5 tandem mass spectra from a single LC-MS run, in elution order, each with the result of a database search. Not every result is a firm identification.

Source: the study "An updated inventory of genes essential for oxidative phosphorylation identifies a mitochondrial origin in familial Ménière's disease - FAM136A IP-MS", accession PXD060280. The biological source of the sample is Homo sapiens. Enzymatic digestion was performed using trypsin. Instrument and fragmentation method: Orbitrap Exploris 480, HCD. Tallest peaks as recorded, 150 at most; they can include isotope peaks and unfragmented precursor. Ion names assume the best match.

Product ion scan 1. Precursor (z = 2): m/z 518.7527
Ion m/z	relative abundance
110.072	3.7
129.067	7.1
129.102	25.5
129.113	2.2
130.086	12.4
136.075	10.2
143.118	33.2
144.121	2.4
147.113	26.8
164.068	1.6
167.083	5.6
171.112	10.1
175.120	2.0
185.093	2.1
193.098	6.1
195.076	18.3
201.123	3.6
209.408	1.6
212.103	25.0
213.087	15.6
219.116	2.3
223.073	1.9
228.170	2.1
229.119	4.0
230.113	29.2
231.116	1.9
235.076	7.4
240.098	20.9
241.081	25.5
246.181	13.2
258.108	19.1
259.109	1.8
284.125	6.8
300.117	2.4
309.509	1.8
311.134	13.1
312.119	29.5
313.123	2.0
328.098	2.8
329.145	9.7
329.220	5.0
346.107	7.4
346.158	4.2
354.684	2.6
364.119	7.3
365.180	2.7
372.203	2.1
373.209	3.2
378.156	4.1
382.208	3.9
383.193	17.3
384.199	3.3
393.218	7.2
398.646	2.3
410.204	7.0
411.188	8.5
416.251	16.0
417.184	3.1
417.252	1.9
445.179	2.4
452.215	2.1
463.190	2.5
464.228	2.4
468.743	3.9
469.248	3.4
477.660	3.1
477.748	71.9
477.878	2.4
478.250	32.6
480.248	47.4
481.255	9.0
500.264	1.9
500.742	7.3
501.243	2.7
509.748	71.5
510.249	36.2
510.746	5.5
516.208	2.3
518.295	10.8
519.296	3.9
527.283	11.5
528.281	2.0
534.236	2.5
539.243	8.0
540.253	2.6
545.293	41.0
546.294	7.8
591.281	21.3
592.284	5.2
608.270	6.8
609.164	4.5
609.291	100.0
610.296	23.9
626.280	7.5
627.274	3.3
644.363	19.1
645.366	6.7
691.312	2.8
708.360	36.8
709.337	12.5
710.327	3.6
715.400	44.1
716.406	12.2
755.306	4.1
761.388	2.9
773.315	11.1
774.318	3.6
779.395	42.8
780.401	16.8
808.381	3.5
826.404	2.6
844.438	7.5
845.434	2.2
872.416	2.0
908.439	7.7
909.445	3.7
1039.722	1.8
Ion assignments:
ion	m/z
y(1) +K	147.11
y(2) +V	246.18
y(3) +M(ox)	393.22
y(4) +S	480.25
y(5) +E	609.29
y(6) +V	708.36
y(6)^2	354.68
y(7) +A	779.40
y(8) +E	908.44
b(2) +QE	258.11
b(3) +A	329.15
y(1)-H2O	129.10
y(1)-NH3	130.09
y(2)-H2O	228.17
y(3)-CH4SO	329.22
y(4)-CH4SO	416.25
y(5)-CH4SO	545.29
y(5)-H2O	591.28
y(6)-CH4SO	644.36
y(7)-CH4SO	715.40
y(7)-H2O	761.39
y(8)-CH4SO	844.44
b(2)-H2O	240.10
b(2)-NH3	241.08
b(3)-H2O	311.13
b(3)-NH3	312.12
b(4)-H2O	410.20
b(4)-NH3	411.19
b(5)-H2O	539.24
b(6)-H2O	626.28
b(7)-H2O	773.32
a(2)	230.11
prec-H2O^2	509.75
internal-AV-CO	143.12
internal-AV	171.11
internal-VE-CO	201.12
internal-VE	229.12
internal-SM(ox)	235.08
internal-ESM(ox)-H2O	346.11
internal-ESM(ox)	364.12
internal-AV-CO iso1	144.12
a(2) iso1	231.12
b(2) iso1	259.11
b(3)-NH3 iso1	313.12
y(4)-CH4SO iso1	417.25
y(4) iso1	481.26
prec-H2O^2 iso1	510.25
prec-H2O^2 iso2	510.75
y(5)-CH4SO iso1	546.29
y(5)-H2O iso1	592.28
y(5) iso1	610.30
y(6)-CH4SO iso1	645.37
y(7)-CH4SO iso1	716.41
b(7)-H2O iso1	774.32
y(7) iso1	780.40
y(8)-CH4SO iso1	845.43
y(8) iso1	909.45
Candidate peptides:
* QEAVESM(ox)VK	very strong, 99%
Modifications: oxidation on M7
Monoisotopic mass: 1035.4907 Da

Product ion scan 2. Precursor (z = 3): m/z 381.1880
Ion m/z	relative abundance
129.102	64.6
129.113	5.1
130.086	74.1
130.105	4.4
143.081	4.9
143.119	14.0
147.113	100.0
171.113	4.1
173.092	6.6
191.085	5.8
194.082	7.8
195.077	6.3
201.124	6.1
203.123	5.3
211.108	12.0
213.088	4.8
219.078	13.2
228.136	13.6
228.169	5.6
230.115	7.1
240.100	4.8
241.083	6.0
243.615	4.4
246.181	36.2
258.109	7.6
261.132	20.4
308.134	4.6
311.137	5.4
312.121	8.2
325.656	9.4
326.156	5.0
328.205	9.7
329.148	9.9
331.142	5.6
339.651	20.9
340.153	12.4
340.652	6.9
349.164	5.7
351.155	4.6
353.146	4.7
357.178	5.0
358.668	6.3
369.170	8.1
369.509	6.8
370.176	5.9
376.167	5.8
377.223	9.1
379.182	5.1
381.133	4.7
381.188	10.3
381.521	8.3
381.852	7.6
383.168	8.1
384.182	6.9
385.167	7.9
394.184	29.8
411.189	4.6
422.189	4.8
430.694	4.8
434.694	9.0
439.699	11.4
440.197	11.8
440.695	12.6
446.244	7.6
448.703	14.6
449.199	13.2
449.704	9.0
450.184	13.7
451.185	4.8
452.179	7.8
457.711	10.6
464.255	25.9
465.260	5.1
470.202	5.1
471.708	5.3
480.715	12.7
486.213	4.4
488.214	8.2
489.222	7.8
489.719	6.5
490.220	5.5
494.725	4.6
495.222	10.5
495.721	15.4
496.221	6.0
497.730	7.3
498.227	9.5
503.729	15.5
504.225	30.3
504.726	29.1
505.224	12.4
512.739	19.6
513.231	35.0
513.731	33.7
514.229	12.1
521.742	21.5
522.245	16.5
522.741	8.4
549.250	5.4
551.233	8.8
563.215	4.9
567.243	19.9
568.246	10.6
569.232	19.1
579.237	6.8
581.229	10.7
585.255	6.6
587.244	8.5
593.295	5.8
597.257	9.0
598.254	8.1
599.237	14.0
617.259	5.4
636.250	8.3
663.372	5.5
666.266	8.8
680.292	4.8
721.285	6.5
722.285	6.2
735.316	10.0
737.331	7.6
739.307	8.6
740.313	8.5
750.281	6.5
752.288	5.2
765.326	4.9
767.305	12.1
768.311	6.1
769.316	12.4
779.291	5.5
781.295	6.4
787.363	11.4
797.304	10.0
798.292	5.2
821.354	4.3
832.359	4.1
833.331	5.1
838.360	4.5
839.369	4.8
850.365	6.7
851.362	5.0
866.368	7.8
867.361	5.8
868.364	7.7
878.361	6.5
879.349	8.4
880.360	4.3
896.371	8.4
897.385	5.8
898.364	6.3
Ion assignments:
ion	m/z
y(1) +K	147.11
y(2) +V	246.18
y(3) +M	377.22
y(4) +S	464.26
y(8)^2	457.71
y(9)^2 +Q	521.74
b(2) +VQ	228.14
b(3) +E	357.18
b(7)	765.33
b(8) +M	896.37
y(1)-H2O	129.10
y(1)-NH3	130.09
y(2)-H2O	228.17
y(4)-H2O	446.24
y(5)-H2O	597.26
y(6)-NH3^2	349.16
y(8)-H2O^2	448.70
y(9)-H2O^2	512.74
y(9)-NH3^2	513.23
b(2)-NH3	211.11
b(4)-NH3	411.19
b(8)-H2O	878.36
b(8)-NH3	879.35
prec^3	381.19
internal-QEA-H2O	311.14
internal-QEA	329.15
y(1)-H2O iso1	130.11
prec^3 iso1	381.52
prec^3 iso2	381.85
y(4) iso1	465.26
y(9)-NH3^2 iso1	513.73
y(9)-NH3^2 iso2	514.23
y(9)^2 iso1	522.25
b(8)-NH3 iso1	880.36
Candidate peptides:
* VQEAVESMVK, carrying a sodium ion in place of a proton (+21.982 Da) at an undetermined site	strong, 90%

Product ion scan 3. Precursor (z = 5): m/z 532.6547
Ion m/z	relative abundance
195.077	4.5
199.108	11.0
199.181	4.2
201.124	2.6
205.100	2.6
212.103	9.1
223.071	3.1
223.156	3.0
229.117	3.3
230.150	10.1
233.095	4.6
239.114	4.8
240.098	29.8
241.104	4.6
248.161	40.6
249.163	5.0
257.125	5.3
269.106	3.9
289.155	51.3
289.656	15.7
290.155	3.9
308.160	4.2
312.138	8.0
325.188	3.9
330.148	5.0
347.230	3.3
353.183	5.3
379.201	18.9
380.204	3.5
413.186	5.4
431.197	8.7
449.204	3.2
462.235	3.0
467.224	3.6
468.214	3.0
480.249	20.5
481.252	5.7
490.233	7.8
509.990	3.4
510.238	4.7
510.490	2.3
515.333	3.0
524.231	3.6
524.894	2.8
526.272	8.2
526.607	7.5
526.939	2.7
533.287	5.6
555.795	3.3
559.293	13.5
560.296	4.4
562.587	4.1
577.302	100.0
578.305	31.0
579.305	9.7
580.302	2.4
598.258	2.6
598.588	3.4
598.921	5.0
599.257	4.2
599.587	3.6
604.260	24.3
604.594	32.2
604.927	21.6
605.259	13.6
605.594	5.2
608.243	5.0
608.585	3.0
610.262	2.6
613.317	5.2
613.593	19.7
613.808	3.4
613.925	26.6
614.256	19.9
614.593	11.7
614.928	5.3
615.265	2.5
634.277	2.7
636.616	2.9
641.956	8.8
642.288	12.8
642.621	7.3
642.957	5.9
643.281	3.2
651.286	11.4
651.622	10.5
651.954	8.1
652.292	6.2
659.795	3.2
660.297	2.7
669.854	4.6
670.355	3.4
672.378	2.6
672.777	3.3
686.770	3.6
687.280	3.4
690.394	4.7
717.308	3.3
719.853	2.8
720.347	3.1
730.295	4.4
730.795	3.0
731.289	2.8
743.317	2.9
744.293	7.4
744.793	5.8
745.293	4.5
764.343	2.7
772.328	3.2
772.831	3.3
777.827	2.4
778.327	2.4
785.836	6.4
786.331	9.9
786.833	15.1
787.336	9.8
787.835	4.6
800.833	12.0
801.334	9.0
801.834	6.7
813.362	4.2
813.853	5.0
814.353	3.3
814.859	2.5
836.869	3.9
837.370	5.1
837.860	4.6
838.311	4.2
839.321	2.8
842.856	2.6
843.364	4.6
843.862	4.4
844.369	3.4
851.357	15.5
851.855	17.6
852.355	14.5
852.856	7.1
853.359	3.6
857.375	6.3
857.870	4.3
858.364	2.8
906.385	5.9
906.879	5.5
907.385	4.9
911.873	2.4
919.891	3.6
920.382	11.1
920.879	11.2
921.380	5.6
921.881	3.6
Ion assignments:
ion	m/z
y(2) +TK	248.16
y(3) +M	379.20
y(4) +T	480.25
y(5) +P	577.30
y(5)^2	289.16
b(2) +QQ	257.13
b(14)^3	524.89
y(2)-H2O	230.15
y(4)-H2O	462.24
y(5)-H2O	559.29
y(6)-H2O	672.38
b(2)-H2O	239.11
b(2)-NH3	240.10
b(3)-NH3	353.18
b(4)-H2O	467.22
b(4)-NH3	468.21
b(8)-H2O	857.38
b(15)-H2O^2	851.36
b(15)-NH3^2	851.86
b(16)-H2O^2	919.89
b(16)-NH3^2	920.38
internal-PT	199.11
internal-VT	201.12
internal-TM-CO	205.10
internal-LD	229.12
internal-TM	233.10
internal-PTM-H2O	312.14
internal-PTM	330.15
internal-PTMT	431.20
y(2) iso1	249.16
y(5)^2 iso1	289.66
y(5)^2 iso2	290.16
y(3) iso1	380.20
y(4) iso1	481.25
y(5)-H2O iso1	560.30
y(5) iso1	578.31
y(5) iso2	579.31
b(15)-NH3^2 iso1	852.36
b(15)-NH3^2 iso2	852.86
b(15)-NH3^2 iso3	853.36
b(16)-NH3^2 iso1	920.88
b(16)-NH3^2 iso2	921.38
b(16)-NH3^2 iso3	921.88
Candidate peptides:
* QQLDSCVTKCVDDHM(ox)HLIPTMTK	strong, 90%
Modifications: oxidation on M15
Monoisotopic mass: 2658.2274 Da

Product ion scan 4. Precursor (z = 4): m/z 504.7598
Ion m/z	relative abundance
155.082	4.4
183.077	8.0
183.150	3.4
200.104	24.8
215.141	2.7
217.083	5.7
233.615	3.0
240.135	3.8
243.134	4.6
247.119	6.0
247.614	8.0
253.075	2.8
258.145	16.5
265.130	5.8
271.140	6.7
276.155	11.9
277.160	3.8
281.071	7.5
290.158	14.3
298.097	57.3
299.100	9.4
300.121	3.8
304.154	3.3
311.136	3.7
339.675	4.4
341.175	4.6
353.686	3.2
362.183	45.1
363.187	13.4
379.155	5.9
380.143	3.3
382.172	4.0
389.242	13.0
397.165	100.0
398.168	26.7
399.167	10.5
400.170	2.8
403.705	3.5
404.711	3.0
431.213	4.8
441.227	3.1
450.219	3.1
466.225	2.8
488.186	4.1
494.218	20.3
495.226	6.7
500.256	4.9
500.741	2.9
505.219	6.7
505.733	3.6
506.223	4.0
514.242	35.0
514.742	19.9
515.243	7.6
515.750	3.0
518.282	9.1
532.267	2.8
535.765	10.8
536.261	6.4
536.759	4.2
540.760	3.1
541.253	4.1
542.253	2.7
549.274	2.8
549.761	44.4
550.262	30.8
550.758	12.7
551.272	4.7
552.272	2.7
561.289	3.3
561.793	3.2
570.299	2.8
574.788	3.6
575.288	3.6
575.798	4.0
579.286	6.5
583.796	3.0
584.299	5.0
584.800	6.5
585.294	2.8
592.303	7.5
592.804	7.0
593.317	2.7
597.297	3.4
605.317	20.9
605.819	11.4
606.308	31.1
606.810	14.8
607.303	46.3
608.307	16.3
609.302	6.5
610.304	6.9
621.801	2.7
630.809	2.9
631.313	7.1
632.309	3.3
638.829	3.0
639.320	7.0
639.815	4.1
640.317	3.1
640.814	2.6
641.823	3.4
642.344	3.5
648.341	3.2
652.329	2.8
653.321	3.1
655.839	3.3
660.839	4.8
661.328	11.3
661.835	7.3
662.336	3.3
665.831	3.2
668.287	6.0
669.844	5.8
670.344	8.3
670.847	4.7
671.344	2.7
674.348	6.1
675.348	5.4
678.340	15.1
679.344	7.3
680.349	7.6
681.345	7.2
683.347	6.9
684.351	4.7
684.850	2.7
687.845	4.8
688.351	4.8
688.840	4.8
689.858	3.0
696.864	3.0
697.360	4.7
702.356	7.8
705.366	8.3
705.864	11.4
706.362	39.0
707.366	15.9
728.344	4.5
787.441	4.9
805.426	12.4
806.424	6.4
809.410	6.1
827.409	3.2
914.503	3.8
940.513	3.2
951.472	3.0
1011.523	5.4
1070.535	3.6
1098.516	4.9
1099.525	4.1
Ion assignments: none
Candidate peptides: no peptide assigned

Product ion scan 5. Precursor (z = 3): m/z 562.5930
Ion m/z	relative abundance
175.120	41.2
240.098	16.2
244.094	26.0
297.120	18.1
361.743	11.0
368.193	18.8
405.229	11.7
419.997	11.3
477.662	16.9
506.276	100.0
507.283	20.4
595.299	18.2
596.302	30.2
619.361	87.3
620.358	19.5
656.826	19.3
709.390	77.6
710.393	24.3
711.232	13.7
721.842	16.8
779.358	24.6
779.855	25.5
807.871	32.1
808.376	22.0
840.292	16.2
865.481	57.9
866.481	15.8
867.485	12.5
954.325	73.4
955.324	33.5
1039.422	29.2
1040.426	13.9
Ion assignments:
ion	m/z
y(1) +R	175.12
y(3) +VM	405.23
y(4) +T	506.28
y(5) +L	619.36
y(12)^2	721.84
y(13)^2 +D	779.36
y(14)^2 +G	807.87
b(3) +AGD	244.09
b(7)	711.23
b(8) +E	840.29
b(9) +N	954.33
y(4) iso1	507.28
y(5) iso1	620.36
y(13)^2 iso1	779.86
y(14)^2 iso1	808.38
b(9) iso1	955.32
Candidate peptides:
* AGDMENAENILTVMR plus a sodium ion in place of a proton (+21.982 Da), site not determined	strong, 90%